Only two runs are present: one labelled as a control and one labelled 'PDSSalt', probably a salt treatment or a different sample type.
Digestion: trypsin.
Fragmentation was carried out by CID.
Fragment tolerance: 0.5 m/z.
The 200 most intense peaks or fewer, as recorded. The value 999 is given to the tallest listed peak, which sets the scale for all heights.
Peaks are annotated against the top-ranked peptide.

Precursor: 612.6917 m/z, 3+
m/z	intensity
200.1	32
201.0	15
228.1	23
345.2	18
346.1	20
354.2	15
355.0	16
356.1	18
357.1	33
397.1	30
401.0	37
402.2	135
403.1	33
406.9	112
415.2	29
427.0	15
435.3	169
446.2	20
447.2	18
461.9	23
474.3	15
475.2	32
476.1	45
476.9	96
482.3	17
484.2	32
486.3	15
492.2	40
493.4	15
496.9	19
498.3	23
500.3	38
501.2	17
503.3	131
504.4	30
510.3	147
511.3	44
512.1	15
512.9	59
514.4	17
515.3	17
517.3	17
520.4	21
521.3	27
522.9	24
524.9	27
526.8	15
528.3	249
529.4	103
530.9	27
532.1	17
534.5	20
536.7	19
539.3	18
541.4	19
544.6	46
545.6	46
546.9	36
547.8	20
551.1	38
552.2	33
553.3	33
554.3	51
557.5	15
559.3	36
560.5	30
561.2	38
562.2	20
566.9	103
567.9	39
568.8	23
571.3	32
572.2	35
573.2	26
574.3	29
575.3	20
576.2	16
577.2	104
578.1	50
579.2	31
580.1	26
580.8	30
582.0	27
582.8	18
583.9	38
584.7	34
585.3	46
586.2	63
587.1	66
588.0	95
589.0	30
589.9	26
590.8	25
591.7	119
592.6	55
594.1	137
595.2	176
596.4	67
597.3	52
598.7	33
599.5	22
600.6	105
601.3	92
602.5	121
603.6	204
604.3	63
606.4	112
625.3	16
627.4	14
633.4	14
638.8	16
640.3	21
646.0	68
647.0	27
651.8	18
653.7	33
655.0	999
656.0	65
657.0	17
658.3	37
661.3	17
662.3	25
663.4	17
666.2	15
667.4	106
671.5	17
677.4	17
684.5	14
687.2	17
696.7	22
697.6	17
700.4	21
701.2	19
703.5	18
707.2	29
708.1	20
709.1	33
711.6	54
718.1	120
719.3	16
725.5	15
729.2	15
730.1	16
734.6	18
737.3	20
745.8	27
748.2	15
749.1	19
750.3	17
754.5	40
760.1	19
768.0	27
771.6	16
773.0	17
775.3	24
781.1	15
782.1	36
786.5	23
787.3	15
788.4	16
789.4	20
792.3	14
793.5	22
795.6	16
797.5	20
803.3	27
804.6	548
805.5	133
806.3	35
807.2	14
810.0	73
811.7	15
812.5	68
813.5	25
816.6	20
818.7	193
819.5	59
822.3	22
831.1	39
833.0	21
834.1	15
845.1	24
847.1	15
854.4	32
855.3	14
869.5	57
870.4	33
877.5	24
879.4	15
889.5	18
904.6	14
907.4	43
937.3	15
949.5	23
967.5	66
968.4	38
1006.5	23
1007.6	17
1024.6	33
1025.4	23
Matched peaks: 402.2 is y4 | 403.1 is y4 M+1 | 406.9 is y8^2+ | 415.2 is b4 | 435.3 is y9^2+ | 503.3 is y5 | 504.4 is y5 M+1 | 510.3 is b5-H2O | 511.3 is b5-H2O M+1 | 528.3 is b5 | 529.4 is b5 M+1 | 602.5 is y6 | 606.4 is y13^2+ | 655.0 is y14^2+ | 667.4 is b14^2+ | 718.1 is b15^2+ | 812.5 is y8 | 813.5 is y8 M+1 | 818.7 is y17^2+ | 854.4 is b9 | 855.3 is b9 M+1 | 869.5 is y9 | 870.4 is y9 M+1 | 967.5 is b10 | 968.4 is b10 M+1 | 1024.6 is b11 | 1025.4 is b11 M+1
Top hit: TVTLIPGDGIGPLVTGAVR - confident
Formula: C82H142N22O25; Calculated monoisotopic mass: 1835.0516 Da; Explained intensity: 34%; Bond coverage: 10 of 18; Order not shown by the fragments: T1-V2, T3-L4, G7-G9, P12-L13, G16-R19